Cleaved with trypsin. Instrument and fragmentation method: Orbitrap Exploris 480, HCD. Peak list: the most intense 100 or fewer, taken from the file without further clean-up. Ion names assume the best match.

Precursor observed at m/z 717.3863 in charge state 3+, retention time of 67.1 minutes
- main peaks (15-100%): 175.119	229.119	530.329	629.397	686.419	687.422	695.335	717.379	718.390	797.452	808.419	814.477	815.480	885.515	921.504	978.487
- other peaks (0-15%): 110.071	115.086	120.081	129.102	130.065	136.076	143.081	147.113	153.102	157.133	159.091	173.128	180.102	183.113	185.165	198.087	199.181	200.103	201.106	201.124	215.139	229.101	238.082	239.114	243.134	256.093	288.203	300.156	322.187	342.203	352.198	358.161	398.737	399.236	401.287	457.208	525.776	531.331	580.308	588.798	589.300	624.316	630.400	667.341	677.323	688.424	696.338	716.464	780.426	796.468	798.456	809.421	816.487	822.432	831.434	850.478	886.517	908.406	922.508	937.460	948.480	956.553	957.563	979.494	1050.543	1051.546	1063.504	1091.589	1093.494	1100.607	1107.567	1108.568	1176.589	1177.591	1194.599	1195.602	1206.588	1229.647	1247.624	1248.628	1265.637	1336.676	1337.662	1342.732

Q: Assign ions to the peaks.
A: y1 +R 175.119; y2 +L 288.203; y3 +I 401.287; y4 +E 530.329; y5 +V 629.397; y6 +G 686.419; y7 +Q 814.477; y8 +A 885.515; y9 +A 956.553; y11 +GS 1100.607; y12 +E 1229.647; y13 +I 1342.732; b2 +LD 229.119; b3 +E 358.161; b6 +VTH 695.335; b7 +I 808.419; b8 +I 921.504; b9 +E 1050.543; b9^2+ 525.776; b10 +G 1107.567; b11 +S 1194.599; b12 +A 1265.637; b13 +A 1336.676; y7-18 796.468; y7-17 797.452; y7-18^2+ 398.737; b6-18 677.323; b11-18 1176.589; b11-18^2+ 588.798; b12-18 1247.624; b12-18^2+ 624.316; a2 201.124; a6 667.341; a7 780.426; int AA-28 115.086; int AA 143.081; int AQ 200.103; int IE-28 215.139; int TH 239.114; int IE 243.134; int IEG 300.156; int VEI 342.203; int THI 352.198; immonium H 110.071; y7-18^2+ M+1 399.236; y4 M+1 531.331; b11-18^2+ M+1 589.300; y5 M+1 630.400; y6 M+1 687.422; y6 M+2 688.424; b6 M+1 696.338; y7-17 M+1 798.456; b7 M+1 809.421; y7 M+1 815.480; y7 M+2 816.487; y8 M+1 886.517; b8 M+1 922.508; y9 M+1 957.563; b9 M+1 1051.546; b10 M+1 1108.568; b11-18 M+1 1177.591; b11 M+1 1195.602; b12-18 M+1 1248.628

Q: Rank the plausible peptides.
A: LDEVTHIIEGSAAQGVEILR (confidence 0.99)

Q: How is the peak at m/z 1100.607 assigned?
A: The signal at m/z 1100.607 is annotated y11: the last 11 residues (GSAAQGVEILR), charge 1+.